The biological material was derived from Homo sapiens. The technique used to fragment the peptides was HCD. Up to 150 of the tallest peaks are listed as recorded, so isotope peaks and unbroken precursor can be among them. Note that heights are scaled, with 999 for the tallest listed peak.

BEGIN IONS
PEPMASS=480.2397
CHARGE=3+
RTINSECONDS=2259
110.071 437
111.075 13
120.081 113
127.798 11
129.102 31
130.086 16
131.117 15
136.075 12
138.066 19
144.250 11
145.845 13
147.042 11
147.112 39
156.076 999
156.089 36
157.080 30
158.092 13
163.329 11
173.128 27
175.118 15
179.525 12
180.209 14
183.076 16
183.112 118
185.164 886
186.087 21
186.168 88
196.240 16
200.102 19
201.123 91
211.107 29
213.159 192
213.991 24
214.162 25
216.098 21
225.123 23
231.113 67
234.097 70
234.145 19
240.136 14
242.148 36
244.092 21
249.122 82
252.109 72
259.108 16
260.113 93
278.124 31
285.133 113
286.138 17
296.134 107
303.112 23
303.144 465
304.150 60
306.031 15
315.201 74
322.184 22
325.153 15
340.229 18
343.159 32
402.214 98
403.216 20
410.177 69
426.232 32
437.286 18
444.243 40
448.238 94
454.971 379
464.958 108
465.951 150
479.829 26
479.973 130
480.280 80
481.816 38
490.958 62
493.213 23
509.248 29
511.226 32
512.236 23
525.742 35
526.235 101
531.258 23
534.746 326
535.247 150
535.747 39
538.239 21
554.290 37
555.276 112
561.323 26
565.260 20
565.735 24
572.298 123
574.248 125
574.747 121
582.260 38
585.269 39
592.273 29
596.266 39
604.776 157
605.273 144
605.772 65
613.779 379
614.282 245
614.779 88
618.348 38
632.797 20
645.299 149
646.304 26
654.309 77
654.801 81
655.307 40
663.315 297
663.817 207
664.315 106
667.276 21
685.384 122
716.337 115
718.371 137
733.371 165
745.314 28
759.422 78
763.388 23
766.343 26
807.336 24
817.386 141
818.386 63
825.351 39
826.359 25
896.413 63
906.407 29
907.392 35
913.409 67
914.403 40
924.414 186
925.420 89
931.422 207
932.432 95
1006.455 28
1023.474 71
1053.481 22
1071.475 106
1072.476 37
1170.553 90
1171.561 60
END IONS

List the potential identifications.
1) IVGTHNTANEVFH: firm

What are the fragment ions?
H immonium at 110.071; H immonium M+1 at 111.075; F immonium at 120.081; y1-H2O+ at 138.066; y1+ at 156.076; y1+ M+1 at 157.080; internal-AN-CO at 158.092; a2+ at 185.164; internal-AN at 186.087; a2+ M+1 at 186.168; b2+ at 213.159; b2+ M+1 at 214.162; internal-NT at 216.098; internal-NE at 244.092; internal-HN at 252.109; internal-GTH-H2O at 278.124; y2-H2O+ at 285.133; y2-H2O+ M+1 at 286.138; internal-GTH at 296.134; y2+ at 303.144; y2+ M+1 at 304.150; internal-NEV-H2O at 325.153; internal-NEV at 343.159; y3+ at 402.214; y3+ M+1 at 403.216; internal-GTHN at 410.177; y9-H2O++ at 525.742; y9-NH3++ at 526.235; y4+ at 531.258; y9++ at 534.746; y9++ M+1 at 535.247; y9++ M+2 at 535.747; y10++ at 585.269; y11-H2O++ at 604.776; y11-H2O++ M+1 at 605.273; y11-H2O++ M+2 at 605.772; y11++ at 613.779; y11++ M+1 at 614.282; y11++ M+2 at 614.779; y5+ at 645.299; y5+ M+1 at 646.304; y12-H2O++ at 654.309; y12-NH3++ at 654.801; y12-NH3++ M+1 at 655.307; y12++ at 663.315; y12++ M+1 at 663.817; y12++ M+2 at 664.315; y6+ at 716.337; y7+ at 817.386; y7+ M+1 at 818.386; y8-H2O+ at 913.409; y8+ at 931.422; y8+ M+1 at 932.432

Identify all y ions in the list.
y1, y2, y3, y4, y5, y6, y7, y8, y9, y10, y11 and y12.

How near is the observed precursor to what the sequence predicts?
The deviation from the calculated m/z of 480.2406 is -1.9 ppm.